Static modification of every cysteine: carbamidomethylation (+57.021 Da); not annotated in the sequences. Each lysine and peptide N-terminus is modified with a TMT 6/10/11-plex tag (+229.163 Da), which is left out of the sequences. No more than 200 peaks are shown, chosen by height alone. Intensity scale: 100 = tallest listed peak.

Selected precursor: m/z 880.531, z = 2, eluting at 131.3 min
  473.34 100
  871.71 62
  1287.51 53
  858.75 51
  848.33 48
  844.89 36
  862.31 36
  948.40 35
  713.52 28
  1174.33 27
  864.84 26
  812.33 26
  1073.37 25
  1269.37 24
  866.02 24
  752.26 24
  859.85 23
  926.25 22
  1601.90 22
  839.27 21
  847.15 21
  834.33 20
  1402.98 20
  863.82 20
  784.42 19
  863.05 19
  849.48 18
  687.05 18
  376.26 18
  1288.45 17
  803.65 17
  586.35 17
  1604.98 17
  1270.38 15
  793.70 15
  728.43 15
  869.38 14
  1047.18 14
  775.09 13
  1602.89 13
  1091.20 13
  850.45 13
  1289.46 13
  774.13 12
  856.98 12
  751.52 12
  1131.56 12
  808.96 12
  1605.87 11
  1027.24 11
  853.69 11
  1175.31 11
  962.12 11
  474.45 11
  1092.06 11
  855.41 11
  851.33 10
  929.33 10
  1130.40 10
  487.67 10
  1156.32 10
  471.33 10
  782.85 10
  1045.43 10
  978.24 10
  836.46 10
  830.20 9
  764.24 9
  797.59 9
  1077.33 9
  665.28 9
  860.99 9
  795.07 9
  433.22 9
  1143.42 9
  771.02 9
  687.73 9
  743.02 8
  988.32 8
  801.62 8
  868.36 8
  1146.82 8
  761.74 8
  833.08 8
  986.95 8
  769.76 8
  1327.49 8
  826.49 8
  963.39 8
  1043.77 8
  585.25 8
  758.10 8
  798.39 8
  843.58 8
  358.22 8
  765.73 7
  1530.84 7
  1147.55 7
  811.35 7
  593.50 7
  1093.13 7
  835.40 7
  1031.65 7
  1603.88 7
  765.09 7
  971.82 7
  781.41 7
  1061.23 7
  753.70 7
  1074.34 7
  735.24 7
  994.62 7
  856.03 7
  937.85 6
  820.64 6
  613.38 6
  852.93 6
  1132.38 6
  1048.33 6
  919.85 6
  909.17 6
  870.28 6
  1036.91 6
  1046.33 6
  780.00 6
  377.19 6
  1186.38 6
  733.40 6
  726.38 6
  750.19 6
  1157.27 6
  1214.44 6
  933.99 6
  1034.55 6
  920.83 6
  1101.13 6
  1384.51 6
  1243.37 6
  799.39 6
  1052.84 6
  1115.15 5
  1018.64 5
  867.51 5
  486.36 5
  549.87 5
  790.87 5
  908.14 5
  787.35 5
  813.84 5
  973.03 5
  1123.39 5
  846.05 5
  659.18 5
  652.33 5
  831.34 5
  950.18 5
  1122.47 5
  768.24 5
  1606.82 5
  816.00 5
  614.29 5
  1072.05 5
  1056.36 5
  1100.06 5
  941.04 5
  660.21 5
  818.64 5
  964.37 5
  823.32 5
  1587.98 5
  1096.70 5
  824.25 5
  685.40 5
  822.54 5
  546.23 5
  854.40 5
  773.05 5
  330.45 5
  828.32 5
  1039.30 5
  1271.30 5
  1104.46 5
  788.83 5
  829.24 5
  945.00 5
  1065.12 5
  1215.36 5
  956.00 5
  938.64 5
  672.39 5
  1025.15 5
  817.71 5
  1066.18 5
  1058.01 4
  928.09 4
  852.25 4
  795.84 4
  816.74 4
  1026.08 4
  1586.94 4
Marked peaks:
| m/z | ion |
|---|---|
| 473.34 | y2 |
| 871.71 | prec-H2O(2+) |
| 1287.51 | b9 |
| 948.40 | y6 |
| 1174.33 | b8 |
| 812.33 | b5 |
| 1073.37 | b7 |
| 926.25 | b6 |
| 834.33 | y5 |
| 376.26 | y1 |
| 1288.45 | b9 iso1 |
| 586.35 | y3 |
| 1175.31 | b8 iso1 |
| 474.45 | y2 iso1 |
| 471.33 | b2 |
| 585.25 | b3 |
| 835.40 | y5 iso1 |
| 1074.34 | b7 iso1 |
| 377.19 | y1 iso1 |
| 1056.36 | b7-NH3 |
Top hit: QLNQVNFTLPK [almost certain, 99%]
Elemental formula: C75[13C]8H136N18[15N]2O21
Matched intensity: 22%
Bonds covered: 8 of 10
Organism: Homo sapiens
Precursor neutral mass: 1759.047 Da
Order not fixed by the main ion series: Q1-L2, Q4-V5

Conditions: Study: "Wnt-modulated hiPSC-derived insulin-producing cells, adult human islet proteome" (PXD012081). The sample comes from Homo sapiens. Sample conditions: run type: fraction series; material: hiPSC-derived pancreatic endocrine cells and adult pancreatic islets (mixed in TMT pool); extract: basic pH reversed-phase peptide fraction. Protease: trypsin. Precursors were fragmented using CID; instrument: Orbitrap Fusion. Fragment masses are of low resolution, good to about 0.5 m/z.